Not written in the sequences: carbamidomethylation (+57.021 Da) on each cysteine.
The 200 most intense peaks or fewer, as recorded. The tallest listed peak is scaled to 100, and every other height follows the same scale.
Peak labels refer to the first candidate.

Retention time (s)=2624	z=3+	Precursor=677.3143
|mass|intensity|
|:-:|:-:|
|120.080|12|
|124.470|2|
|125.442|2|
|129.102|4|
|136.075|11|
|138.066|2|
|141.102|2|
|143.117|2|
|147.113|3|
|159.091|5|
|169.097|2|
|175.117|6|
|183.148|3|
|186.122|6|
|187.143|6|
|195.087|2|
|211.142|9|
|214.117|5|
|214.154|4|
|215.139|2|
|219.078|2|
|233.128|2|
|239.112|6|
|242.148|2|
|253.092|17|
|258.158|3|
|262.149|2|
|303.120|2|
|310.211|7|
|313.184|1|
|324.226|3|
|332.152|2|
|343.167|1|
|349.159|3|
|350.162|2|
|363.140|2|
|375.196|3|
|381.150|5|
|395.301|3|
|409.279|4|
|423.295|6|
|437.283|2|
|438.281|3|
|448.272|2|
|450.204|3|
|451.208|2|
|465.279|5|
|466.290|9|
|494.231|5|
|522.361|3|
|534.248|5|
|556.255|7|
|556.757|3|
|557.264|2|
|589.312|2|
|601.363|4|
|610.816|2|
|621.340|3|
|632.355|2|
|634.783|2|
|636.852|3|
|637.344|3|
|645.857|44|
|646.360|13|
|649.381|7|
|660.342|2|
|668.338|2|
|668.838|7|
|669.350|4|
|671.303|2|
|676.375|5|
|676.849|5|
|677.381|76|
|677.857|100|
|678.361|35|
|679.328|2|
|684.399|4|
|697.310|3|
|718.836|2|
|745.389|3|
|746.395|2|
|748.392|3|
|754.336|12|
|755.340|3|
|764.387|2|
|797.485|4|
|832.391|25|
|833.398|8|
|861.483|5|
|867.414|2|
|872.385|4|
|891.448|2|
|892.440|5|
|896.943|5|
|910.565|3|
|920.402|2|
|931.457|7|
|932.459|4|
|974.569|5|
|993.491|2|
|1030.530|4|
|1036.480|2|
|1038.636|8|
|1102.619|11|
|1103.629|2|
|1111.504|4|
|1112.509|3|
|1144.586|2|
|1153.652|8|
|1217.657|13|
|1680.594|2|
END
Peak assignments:
120.080 imm(F)
129.102 y1-18
136.075 imm(Y)
147.113 y1
186.122 a2
214.117 b2
313.184 b3
349.159 y6^2+
534.248 y5
671.303 precursor-18^3+
697.310 y6
754.336 y7
755.340 y7 M+1
867.414 y8
Possible identities:
- NVVACAAGFTDGLGYGDNTK [90%]
Modifications: only the fixed ones | Formula: C86H132N24O31S | Precursor error: -0.0 ppm | Share of listed intensity explained: 10% | Bonds covered: 7 of 19 | Source protein: Probable glycerol-3-phosphate dehydrogenase 2 (gpdh-2, P34517) | Measured neutral mass: 2028.921 Da | Residues whose order the peaks leave open: N1-V2, A4-G12, G16-T19

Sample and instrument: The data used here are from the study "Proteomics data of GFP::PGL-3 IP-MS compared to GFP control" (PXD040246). Taxon: Caenorhabditis elegans. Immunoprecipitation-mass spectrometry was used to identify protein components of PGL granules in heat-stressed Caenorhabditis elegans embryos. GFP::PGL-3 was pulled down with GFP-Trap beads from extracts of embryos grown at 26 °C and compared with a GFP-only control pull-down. Conditions of this sample: material: embryos; treatment: heat stress (26 °C); extract: GFP-Trap immunoprecipitation. Enzymatic digestion was performed using trypsin. Instrument and fragmentation method: Orbitrap Exploris 480, HCD.